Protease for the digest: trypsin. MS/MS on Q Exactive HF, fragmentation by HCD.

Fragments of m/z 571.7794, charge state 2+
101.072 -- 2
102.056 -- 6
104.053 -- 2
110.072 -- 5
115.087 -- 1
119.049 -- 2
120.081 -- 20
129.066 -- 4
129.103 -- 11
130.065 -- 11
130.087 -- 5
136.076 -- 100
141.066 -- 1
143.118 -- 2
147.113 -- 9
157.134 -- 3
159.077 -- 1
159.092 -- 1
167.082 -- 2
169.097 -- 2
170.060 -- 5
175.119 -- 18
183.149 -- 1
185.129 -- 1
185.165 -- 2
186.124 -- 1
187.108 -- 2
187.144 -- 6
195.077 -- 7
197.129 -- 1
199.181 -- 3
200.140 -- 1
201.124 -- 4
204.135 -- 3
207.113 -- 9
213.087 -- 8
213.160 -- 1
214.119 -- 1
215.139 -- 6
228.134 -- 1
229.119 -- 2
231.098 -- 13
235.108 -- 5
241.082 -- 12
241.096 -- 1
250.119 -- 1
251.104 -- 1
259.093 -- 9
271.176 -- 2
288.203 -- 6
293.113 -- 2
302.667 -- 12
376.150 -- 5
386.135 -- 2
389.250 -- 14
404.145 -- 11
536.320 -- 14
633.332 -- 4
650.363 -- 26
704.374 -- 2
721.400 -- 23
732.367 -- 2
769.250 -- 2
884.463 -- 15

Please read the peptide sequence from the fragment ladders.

Since the precursor at m/z 571.7794 has charge 2+, its neutral mass is 1141.544 Da.

y ions, from the C-terminus, starting at water plus a proton (19.018):
y1 175.119: +156.101 = R
y2 288.203: +113.084 = L/I
y3 389.250: +101.047 = T
y4 536.320: +147.070 = F
y5 650.363: +114.043 = N
y6 721.400: +71.037 = A
y7 884.463: +163.063 = Y
Gap between the last y ion and the whole peptide (MH+): 258.09 = tentatively E + E

That gives [gap 258.09]YANFTLR; these steps do not settle the rest. L is written for L/I.

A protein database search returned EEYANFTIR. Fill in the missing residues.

258.09: EE, 258.085 by calculation
Peptide mass: 1141.540 Da (calculated).

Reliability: 99%
Fragment matches: 175.119: y1+, 288.203: y2+, 389.250: y3+, 536.320: y4+, 650.363: y5+, 721.400: y6+, 884.463: y7+, 259.093: b2+, 271.176: y2-NH3+, 633.332: y5-NH3+, 704.374: y6-NH3+, 241.082: b2-H2O+, 404.145: b3-H2O+, 102.056: a1+, 231.098: a2+, 187.144: internal TI-CO, 197.129: internal TI-H2O, 207.113: internal YA-CO, 215.139: internal TI, 235.108: internal YA, 293.113: internal EY, 120.081: F immonium, 136.076: Y immonium